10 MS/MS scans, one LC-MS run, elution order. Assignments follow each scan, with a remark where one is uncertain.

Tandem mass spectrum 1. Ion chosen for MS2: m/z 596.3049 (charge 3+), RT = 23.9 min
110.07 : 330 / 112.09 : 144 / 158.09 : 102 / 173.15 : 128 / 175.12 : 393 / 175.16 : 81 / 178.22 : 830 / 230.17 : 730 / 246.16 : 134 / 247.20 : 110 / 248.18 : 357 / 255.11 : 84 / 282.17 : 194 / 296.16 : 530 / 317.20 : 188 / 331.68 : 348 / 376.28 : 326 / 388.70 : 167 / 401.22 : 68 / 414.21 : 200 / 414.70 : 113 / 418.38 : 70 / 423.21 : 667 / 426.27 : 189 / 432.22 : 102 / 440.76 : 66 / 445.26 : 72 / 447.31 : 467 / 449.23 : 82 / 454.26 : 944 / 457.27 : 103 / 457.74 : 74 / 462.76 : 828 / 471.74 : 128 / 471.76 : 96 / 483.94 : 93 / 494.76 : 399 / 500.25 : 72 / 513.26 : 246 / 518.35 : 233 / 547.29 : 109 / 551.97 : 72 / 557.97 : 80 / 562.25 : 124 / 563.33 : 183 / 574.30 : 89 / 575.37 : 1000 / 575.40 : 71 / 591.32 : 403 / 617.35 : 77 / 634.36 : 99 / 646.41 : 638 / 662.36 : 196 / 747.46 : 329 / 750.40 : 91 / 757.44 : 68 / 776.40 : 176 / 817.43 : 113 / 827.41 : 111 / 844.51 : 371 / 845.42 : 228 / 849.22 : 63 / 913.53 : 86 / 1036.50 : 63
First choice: (tmt)-SHHANS(ph)PTAGAAK(tmt) (confidence 0.99)
Theoretical neutral mass: 1785.8929 Da
Precursor mass error: -0.0 ppm
Order not shown by the fragments: none
Assigned peaks: H immonium (110.07); tag ion (230.17); b3++ (296.16); b1+ (317.20); b4++ (331.68); y1+ (376.28); b5++ (388.70); b6-H3PO4++ (423.21); a2+ (426.27); y2+ (447.31); b2+ (454.26); y8-H3PO4++ (457.27); b7-H3PO4++ (471.74); y3+ (518.35); b8-H2O++ (562.25); a3+ (563.33); y4+ (575.37); b3+ (591.32); a4+ (634.36); y5+ (646.41); b4+ (662.36); y6+ (747.46); b5+ (776.40); y7+ (844.51); b6-H3PO4+ (845.42); y8-H3PO4+ (913.53)

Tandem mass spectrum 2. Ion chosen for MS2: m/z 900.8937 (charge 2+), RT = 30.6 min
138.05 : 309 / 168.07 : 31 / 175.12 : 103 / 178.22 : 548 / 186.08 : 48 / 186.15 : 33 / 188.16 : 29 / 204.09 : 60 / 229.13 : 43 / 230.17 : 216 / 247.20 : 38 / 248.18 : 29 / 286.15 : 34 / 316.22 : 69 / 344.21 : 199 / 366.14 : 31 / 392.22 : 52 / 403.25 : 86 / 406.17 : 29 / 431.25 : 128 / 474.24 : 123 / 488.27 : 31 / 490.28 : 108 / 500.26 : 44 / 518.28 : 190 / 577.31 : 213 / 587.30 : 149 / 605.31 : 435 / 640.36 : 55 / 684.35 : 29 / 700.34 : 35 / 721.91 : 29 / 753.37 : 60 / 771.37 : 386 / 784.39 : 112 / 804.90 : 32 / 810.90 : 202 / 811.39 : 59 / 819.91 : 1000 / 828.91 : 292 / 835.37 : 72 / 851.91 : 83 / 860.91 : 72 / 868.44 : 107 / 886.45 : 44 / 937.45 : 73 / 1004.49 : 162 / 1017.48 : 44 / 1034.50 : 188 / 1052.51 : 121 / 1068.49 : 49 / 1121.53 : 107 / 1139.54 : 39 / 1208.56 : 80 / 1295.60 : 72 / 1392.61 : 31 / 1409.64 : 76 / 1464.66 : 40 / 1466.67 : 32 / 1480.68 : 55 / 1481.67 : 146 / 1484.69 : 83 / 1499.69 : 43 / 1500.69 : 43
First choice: (tmt)-NSSSPPS(ph)PSSM(ox)NQR (confidence 0.75) or (tmt)-NSSSPPSPS(ph)SM(ox)NQR (confidence 0.15) or (tmt)-NSSSPPSPSS(ph)M(ox)NQR (confidence 0.10)
Assigned peaks (top candidate): y1+ (175.12); tag ion (230.17); y2-NH3+ (286.15); a1+ (316.22); b1+ (344.21); a2+ (403.25); b2+ (431.25); a3+ (490.28); y4-CH4SO+ (500.26); b3+ (518.28); a4+ (577.31); b4-H2O+ (587.30); b4+ (605.31); b5-H2O+ (684.35); y7-CH4SO+ (771.37); y7+ (835.37); prec-H3PO4++ (851.91); b7-H3PO4+ (868.44); b9-H3PO4+ (1052.51); b10-H3PO4+ (1139.54)

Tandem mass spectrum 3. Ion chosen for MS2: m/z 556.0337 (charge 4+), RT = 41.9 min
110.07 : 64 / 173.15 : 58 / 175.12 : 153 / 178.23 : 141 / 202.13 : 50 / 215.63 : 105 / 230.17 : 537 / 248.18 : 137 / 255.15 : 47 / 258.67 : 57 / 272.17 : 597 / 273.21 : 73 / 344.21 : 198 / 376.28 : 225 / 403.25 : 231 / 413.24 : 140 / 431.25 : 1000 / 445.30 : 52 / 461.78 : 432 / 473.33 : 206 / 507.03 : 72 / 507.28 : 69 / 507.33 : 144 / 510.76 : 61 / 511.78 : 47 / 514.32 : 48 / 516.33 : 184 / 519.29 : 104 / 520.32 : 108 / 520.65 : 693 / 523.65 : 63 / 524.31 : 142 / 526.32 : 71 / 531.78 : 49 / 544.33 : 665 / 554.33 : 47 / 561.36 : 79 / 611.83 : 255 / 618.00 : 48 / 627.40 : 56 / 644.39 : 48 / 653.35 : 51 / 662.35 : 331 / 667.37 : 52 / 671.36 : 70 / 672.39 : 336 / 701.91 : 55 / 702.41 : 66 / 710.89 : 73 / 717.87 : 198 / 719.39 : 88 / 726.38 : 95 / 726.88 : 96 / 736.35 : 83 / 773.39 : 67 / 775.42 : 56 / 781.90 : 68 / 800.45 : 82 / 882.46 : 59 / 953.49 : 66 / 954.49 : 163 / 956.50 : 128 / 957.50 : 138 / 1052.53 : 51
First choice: (tmt)-NSLQQTNADHSK(tmt)S(ph)PR (confidence 0.90) or (tmt)-NSLQQTNADHS(ph)K(tmt)SPR (confidence 0.10)
Theoretical neutral mass: 2220.1054 Da
Precursor mass error: +0.1 ppm
Order not shown by the fragments: T6-D9, H10-S13
Assigned peaks (top candidate): H immonium (110.07); y1+ (175.12); tag ion (230.17); y2-NH3+ (255.15); y2+ (272.17); b1+ (344.21); a2+ (403.25); b2-H2O+ (413.24); b2+ (431.25); SK(tmt) internal (445.30); y6-H3PO4++ (461.78); y6++ (510.76); a3+ (516.33); y7-H3PO4++ (519.29); b3-H2O+ (526.32); b3+ (544.33); y9-H3PO4++ (611.83); a4+ (644.39); y10-H3PO4++ (662.35); b4+ (672.39); y11-H3PO4++ (726.38); y11-H3PO4++ M+1 (726.88); b5+ (800.45)

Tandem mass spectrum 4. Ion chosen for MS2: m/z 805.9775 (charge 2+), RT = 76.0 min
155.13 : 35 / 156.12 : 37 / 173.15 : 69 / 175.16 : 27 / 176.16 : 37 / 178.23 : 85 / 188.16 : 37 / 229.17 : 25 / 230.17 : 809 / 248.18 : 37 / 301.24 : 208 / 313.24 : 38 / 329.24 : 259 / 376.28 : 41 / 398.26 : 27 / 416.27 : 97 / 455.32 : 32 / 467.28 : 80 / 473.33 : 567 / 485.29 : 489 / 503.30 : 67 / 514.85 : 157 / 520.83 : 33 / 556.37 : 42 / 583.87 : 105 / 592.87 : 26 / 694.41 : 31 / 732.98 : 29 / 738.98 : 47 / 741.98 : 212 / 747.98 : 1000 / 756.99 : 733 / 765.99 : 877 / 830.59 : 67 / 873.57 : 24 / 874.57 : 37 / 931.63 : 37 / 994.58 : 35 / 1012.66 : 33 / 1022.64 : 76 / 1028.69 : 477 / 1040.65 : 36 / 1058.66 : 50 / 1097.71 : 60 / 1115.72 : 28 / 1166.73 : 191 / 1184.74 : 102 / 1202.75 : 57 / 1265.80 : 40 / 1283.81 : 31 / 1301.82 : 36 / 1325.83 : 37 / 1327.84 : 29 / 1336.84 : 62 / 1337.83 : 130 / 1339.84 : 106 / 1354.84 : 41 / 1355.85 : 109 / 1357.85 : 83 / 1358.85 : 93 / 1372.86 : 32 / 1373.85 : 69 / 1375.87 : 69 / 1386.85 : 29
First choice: (tmt)-VSS(ph)PTK(tmt)PK(tmt) (confidence 0.98)
Theoretical neutral mass: 1609.9413 Da
Precursor mass error: -0.5 ppm
Order not shown by the fragments: none
Assigned peaks: tag ion (230.17); a1+ (301.24); b1+ (329.24); y1+ (376.28); b2-H2O+ (398.26); b2+ (416.27); y2-H2O+ (455.32); y2+ (473.33); b3-H3PO4+ (485.29); y5++ (514.85); b6-H3PO4++ (520.83); PTK(tmt) internal (556.37); y7-H3PO4++ (592.87); prec-H3PO4++ (756.99); y3+ (830.59); y4+ (931.63); y5+ (1028.69); b6-H3PO4+ (1040.65); y6-H3PO4+ (1097.71); y7-H3PO4+ (1184.74)

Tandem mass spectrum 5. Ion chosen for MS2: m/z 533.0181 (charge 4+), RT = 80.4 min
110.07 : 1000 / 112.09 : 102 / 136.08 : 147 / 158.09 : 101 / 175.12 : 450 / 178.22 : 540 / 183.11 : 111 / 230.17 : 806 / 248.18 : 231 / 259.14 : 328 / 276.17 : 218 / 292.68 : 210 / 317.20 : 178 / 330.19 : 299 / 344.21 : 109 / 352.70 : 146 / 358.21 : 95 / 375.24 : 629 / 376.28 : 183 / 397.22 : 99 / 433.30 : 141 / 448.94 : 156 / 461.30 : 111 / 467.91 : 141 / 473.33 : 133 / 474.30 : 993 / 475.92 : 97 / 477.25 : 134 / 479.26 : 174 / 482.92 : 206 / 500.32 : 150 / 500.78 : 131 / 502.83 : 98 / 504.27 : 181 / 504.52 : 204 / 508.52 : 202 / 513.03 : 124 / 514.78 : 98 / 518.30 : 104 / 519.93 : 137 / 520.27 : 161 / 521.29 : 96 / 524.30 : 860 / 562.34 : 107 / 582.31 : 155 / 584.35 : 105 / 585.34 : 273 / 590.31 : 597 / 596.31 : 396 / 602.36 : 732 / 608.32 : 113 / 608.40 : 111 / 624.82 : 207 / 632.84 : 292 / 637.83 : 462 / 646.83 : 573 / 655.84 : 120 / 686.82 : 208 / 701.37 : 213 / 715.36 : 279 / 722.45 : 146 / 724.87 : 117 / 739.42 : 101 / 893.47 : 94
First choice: (tmt)-SFGS(ph)PNRAYTHQVVTR (confidence 0.98)
Theoretical neutral mass: 2128.0418 Da
Precursor mass error: +0.7 ppm
Order not shown by the fragments: F2-G3, S4-T10
Assigned peaks: H immonium (110.07); R-NH3 immonium (112.09); Y immonium (136.08); y1-NH3+ (158.09); y1+ (175.12); tag ion (230.17); y2-NH3+ (259.14); y2+ (276.17); y5-H2O++ (292.68); b1+ (317.20); y3-NH3+ (358.21); y3+ (375.24); y4+ (474.30); b7-H3PO4++ (479.26); prec-H3PO4++++ (508.52); b8-H3PO4++ (514.78); b3+ (521.29); y5-H2O+ (584.35); y5-NH3+ (585.34); b4-H3PO4+ (590.31); b9-H3PO4++ (596.31); y5+ (602.36); b10-H3PO4++ (646.83); b10-H2O++ (686.82); b11-H3PO4++ (715.36); y6+ (739.42)

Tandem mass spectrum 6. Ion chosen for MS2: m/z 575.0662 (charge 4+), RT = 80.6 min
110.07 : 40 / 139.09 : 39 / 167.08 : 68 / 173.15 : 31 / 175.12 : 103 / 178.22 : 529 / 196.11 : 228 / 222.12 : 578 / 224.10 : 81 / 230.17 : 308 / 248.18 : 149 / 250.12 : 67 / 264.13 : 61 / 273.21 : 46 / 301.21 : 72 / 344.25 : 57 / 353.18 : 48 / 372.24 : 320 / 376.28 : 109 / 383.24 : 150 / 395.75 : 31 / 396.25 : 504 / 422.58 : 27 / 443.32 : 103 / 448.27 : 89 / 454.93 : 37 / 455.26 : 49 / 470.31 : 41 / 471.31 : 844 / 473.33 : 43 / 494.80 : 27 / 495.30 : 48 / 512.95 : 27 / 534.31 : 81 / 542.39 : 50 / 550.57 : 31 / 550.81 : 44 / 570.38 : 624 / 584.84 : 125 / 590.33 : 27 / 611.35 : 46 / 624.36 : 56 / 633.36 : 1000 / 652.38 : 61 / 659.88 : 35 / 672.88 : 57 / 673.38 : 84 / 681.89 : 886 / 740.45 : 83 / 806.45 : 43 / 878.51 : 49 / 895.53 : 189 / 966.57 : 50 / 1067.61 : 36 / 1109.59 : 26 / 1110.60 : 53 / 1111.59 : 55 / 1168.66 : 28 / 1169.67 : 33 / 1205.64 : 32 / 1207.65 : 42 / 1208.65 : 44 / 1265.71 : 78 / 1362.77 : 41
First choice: (tmt)-AAVVTS(ph)PPPTTAPHK(tmt)ER (confidence 0.95) or (tmt)-AAVVT(ph)SPPPTTAPHK(tmt)ER (confidence 0.05)
Theoretical neutral mass: 2296.2346 Da
Precursor mass error: +0.5 ppm
Order not shown by the fragments: T5-P7, P13-E16
Assigned peaks (top candidate): H immonium (110.07); y1+ (175.12); tag ion (230.17); a1+ (273.21); b1+ (301.21); a2+ (344.25); b2+ (372.24); y9+++ (422.58); a3+ (443.32); y5++ (448.27); y10+++ (454.93); y10+++ M+1 (455.26); b3+ (471.31); y7++ (534.31); a4+ (542.39); prec-H3PO4++++ (550.57); b4+ (570.38); y8++ (584.84); y9-H2O++ (624.36); y9++ (633.36); y10-H2O++ (672.88); y10-NH3++ (673.38); y10++ (681.89); b6-H3PO4+ (740.45); y5-NH3+ (878.51); y5+ (895.53); y6+ (966.57); y7+ (1067.61); y8+ (1168.66); y8+ M+1 (1169.67); y9+ (1265.71); y10+ (1362.77)

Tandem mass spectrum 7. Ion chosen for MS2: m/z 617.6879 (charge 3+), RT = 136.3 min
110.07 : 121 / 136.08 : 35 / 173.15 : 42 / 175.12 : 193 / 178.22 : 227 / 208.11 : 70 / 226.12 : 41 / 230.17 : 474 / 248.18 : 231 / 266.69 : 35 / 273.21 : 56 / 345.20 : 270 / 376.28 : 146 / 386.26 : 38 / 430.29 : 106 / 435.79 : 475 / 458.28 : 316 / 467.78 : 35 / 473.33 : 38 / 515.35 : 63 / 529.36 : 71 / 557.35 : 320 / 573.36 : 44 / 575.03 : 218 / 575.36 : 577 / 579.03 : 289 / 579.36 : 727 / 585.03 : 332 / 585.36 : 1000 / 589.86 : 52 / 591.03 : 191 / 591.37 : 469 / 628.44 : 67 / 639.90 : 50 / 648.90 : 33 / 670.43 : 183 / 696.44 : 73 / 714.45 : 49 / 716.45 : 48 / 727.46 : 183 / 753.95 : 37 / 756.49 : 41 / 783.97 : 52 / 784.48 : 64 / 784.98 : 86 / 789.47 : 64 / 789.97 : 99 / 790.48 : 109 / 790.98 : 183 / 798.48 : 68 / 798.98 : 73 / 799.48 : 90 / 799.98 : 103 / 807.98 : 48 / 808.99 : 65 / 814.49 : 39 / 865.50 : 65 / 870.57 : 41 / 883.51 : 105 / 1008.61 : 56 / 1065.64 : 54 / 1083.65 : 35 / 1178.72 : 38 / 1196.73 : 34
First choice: (tmt)-DLVLGSS(ph)PQLK(tmt)R (confidence 0.98)
Theoretical neutral mass: 1850.0432 Da
Precursor mass error: -0.7 ppm
Order not shown by the fragments: P8-L10
Assigned peaks: y1+ (175.12); tag ion (230.17); y2++ (266.69); b1+ (345.20); a2+ (430.29); y5++ (435.79); b2+ (458.28); y2-NH3+ (515.35); a3+ (529.36); b3+ (557.35); prec-H3PO4+++ (585.03); y3-NH3+ (628.44); b4+ (670.43); b5+ (727.46); y4-NH3+ (756.49); b6+ (814.49); y5+ (870.57); b7-H3PO4+ (883.51); y8-H3PO4+ (1083.65); y9-H3PO4+ (1196.73)

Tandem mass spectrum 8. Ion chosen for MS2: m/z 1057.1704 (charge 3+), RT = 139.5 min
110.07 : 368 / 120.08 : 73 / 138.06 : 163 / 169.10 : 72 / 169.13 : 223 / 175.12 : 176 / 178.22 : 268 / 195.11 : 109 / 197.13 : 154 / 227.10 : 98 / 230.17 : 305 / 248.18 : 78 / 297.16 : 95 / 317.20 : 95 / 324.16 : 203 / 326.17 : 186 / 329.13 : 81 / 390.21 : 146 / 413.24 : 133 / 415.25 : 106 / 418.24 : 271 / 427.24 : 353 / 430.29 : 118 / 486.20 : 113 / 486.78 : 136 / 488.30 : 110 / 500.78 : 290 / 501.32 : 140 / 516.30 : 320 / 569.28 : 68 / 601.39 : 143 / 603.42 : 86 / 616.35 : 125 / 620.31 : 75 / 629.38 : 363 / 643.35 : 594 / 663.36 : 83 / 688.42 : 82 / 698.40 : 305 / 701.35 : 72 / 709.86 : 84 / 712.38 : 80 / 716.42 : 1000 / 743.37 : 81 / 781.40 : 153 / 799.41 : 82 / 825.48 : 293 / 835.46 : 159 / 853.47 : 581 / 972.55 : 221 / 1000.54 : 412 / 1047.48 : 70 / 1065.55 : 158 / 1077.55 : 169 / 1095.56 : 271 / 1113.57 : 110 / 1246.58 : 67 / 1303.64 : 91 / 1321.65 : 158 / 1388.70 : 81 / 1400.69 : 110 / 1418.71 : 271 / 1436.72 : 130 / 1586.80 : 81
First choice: (tmt)-ANTLSHFPVEC(cam)PAPPEPAQSS(ph)PGVSQR (confidence 0.95)
Theoretical neutral mass: 3168.4903 Da
Precursor mass error: -0.3 ppm
Order not shown by the fragments: A1-N2, P8-E10, P12-S21, P22-V24, S25-Q26
Assigned peaks: H immonium (110.07); F immonium (120.08); PA internal (169.10); PV-CO internal (169.13); y1+ (175.12); PP internal (195.11); PV internal (197.13); PE internal (227.10); tag ion (230.17); PAQ internal (297.16); PPE internal (324.16); PVE internal (326.17); C(cam)PA internal (329.13); y3+ (390.21); b2+ (415.25); b6-H2O++ (418.24); b6++ (427.24); PVEC(cam) internal (486.20); a3+ (488.30); b7++ (500.78); b3+ (516.30); a4+ (601.39); PPEPAQ internal (620.31); b4+ (629.38); y6+ (643.35); b10++ (663.36); a5+ (688.42); b5-H2O+ (698.40); y14-H3PO4++ (709.86); y7-H3PO4+ (712.38); b5+ (716.42); b11++ (743.37); y8-H3PO4+ (799.41); a6+ (825.48); b6-H2O+ (835.46); b6+ (853.47); a7+ (972.55); b7+ (1000.54); y11-H3PO4+ (1095.56); y13-H3PO4+ (1321.65); y14-H3PO4+ (1418.71); y16-H3PO4+ (1586.80)

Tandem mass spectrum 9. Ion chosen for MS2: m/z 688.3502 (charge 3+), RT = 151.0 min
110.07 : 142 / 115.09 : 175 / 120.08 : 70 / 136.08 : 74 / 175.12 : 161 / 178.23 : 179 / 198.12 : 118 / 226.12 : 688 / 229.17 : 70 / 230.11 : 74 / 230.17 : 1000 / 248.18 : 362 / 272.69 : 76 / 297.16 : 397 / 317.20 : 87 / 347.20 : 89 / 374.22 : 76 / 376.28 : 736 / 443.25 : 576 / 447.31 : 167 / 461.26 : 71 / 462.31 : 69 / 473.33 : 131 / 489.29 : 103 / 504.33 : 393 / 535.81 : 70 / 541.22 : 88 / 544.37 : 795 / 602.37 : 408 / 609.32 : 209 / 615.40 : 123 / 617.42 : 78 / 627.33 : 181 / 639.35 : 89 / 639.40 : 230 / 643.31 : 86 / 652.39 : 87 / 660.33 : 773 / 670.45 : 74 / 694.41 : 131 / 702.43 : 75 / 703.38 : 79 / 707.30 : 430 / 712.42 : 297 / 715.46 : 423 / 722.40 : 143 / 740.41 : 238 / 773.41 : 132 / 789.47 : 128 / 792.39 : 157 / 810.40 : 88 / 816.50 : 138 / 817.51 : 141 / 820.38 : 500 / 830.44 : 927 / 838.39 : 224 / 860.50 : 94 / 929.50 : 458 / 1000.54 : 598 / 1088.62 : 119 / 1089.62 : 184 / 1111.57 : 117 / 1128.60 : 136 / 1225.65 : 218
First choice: (tmt)-SGS(ph)PSLPQAVGLPSEATR (confidence 0.99)
Theoretical neutral mass: 2062.0299 Da
Precursor mass error: -0.5 ppm
Order not shown by the fragments: P4-L6, P13-E15, A16-T17
Assigned peaks: y1+ (175.12); y4-NH3++ (230.11); tag ion (230.17); PQA internal (297.16); b1+ (317.20); y3+ (347.20); b2+ (374.22); b3-H3PO4+ (443.25); b3+ (541.22); b5-H3PO4+ (627.33); y6-NH3+ (643.31); y6+ (660.33); b5-H2O+ (707.30); b6-H3PO4+ (740.41); y7+ (773.41); a6+ (810.40); b6-H2O+ (820.38); y8+ (830.44); b6+ (838.39); y9+ (929.50); y10+ (1000.54); y11-NH3+ (1111.57); y11+ (1128.60); y12+ (1225.65)

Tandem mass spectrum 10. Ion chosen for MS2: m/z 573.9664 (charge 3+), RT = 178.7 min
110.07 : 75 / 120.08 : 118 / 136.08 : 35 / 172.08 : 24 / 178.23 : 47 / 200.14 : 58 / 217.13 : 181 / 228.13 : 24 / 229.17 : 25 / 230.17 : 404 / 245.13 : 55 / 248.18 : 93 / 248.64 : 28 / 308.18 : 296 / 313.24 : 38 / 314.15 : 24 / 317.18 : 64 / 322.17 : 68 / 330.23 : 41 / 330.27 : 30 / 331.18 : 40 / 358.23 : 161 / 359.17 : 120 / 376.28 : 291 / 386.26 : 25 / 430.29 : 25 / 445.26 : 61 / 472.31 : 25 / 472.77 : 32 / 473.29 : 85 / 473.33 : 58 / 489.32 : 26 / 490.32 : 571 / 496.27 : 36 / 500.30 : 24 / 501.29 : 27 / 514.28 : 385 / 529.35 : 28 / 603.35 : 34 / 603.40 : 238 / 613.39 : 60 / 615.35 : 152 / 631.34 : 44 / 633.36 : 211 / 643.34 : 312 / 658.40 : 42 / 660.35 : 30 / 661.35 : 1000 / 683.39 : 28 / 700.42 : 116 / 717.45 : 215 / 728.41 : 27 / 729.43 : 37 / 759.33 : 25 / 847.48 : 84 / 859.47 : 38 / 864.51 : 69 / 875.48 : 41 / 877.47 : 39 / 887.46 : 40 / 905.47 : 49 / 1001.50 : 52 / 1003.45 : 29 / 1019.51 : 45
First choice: (tmt)-QSS(ph)FPFNLNK(tmt) (confidence 0.98)
Theoretical neutral mass: 1718.8799 Da
Precursor mass error: -1.5 ppm
Order not shown by the fragments: S3-F4
Assigned peaks: F immonium (120.08); NL-CO internal (200.14); FP-CO internal (217.13); NL internal (228.13); tag ion (230.17); FP internal (245.13); a1+ (330.23); b1+ (358.23); PFN internal (359.17); y1+ (376.28); b2+ (445.26); y2-H2O+ (472.31); y6-NH3++ (472.77); y2-NH3+ (473.29); y2+ (490.32); b3-H3PO4+ (514.28); y3+ (603.40); b4-H3PO4+ (661.35); y4-NH3+ (700.42); y4+ (717.45); b4+ (759.33); y5-NH3+ (847.48); y5+ (864.51); b6-H3PO4+ (905.47); b6+ (1003.45); b7-H3PO4+ (1019.51)

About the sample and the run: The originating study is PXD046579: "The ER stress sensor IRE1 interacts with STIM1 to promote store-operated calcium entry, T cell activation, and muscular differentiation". The sample originates from Mus musculus. Conditions of this sample: strain: mouse embryonic fibroblasts; material: cells; medium: 25 mM glucose medium; extract: Fe-NTA phosphopeptide enrichment; mixed genotypes: IRE1 knockout and IRE1 knockout with IRE1-HA re-expression. Protein cleavage by trypsin. Fragmentation by HCD; spectra measured on Orbitrap Fusion Lumos.